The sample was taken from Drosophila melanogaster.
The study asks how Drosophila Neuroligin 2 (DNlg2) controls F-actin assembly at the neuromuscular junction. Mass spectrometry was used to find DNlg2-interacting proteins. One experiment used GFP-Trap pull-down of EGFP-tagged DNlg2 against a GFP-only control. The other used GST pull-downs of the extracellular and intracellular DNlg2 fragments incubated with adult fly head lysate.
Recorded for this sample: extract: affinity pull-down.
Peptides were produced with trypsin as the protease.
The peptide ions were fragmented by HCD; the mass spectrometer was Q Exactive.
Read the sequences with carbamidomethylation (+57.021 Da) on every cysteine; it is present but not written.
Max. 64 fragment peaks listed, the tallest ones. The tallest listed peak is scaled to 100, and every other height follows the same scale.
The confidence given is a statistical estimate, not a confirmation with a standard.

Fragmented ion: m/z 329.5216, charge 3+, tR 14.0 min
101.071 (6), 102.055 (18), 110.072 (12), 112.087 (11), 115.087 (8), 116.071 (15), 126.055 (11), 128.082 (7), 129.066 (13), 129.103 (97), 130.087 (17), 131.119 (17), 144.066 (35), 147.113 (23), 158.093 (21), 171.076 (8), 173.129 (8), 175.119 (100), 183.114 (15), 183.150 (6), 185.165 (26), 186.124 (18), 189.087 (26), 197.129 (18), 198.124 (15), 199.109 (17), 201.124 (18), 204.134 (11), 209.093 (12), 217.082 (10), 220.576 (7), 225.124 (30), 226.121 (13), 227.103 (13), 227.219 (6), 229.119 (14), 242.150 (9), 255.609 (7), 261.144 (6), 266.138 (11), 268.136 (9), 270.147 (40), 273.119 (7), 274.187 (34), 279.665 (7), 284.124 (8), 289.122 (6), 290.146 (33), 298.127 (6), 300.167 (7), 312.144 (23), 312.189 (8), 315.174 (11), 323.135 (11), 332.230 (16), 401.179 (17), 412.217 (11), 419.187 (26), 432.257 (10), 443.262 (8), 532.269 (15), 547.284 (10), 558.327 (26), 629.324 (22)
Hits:
#1 VIDTPEGKK, 0.90
Elemental formula: C43H75N11O15
Precursor error: -1.5 ppm
Matched intensity: 23%
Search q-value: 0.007
From protein: Glycogen phosphorylase (Glyp, Q9XTL9)
Protein's organism: Drosophila melanogaster
Neutral mass: 985.543 Da
Order not shown by the fragments: V1-T4, P5-E6, G7-K8
Peak labels: [(102.06, "imm(E)"), (129.10, "y1-H2O"), (130.09, "y1-NH3"), (147.11, "y1"), (185.17, "a2"), (279.67, "y5++"), (332.23, "y3"), (412.22, "b8-NH3++"), (443.26, "y4-H2O"), (558.33, "y5")]